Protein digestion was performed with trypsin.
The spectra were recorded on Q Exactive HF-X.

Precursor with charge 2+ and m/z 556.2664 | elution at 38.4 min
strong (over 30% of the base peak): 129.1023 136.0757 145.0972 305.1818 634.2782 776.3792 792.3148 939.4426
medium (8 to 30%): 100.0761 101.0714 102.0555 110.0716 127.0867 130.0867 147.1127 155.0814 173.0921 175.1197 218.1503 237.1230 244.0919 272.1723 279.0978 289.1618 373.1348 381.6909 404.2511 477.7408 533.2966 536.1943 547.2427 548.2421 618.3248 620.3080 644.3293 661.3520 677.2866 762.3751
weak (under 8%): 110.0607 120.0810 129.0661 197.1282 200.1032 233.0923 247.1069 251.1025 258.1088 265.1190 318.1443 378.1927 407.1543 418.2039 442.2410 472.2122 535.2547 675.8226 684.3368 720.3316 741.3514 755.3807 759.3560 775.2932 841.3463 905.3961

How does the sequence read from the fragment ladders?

For precursor m/z 556.2664 and charge 2+: neutral mass 1110.518 Da.

Beginning at water plus a proton (19.018), read the y ions from the C-terminus:
y1 147.1127: +128.0949 = K
y2 218.1503: +71.0376 = A
y3 305.1818: +87.0315 = S
y4 404.2511: +99.0693 = V
y5 533.2966: +129.0455 = E
y6 661.3520: +128.0554 = Q
y7 776.3792: +115.0272 = D
y8 939.4426: +163.0634 = Y
Beyond the last y ion, up to the whole peptide (MH+): 172.08 = maybe A + T; order not shown

What the steps support is {172.08}YDQEVSAK; they leave the rest open.

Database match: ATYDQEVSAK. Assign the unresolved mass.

AT accounts for the 172.08 gap (calc. 172.085).
Peptide mass: 1110.519 Da (calculated).

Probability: 99%
Marked peaks: y1 at 147.1127, y2 at 218.1503, y3 at 305.1818, y4 at 404.2511, y5 at 533.2966, y6 at 661.3520, y7 at 776.3792, y8 at 939.4426, b2 at 173.0921, y1-H2O at 129.1023, y1-NH3 at 130.0867, y6-NH3 at 644.3293, y7-NH3 at 759.3560, b2-H2O at 155.0814, b3-H2O at 318.1443, a2 at 145.0972, int. TY-CO at 237.1230, int. DQ at 244.0919, int. TY-H2O at 247.1069, int. YD-CO at 251.1025, int. QE at 258.1088, int. TY at 265.1190, int. YD at 279.0978, int. DQE at 373.1348, int. YDQ at 407.1543, Imm-Q at 101.0714, Imm-E at 102.0555, Imm-Y at 136.0757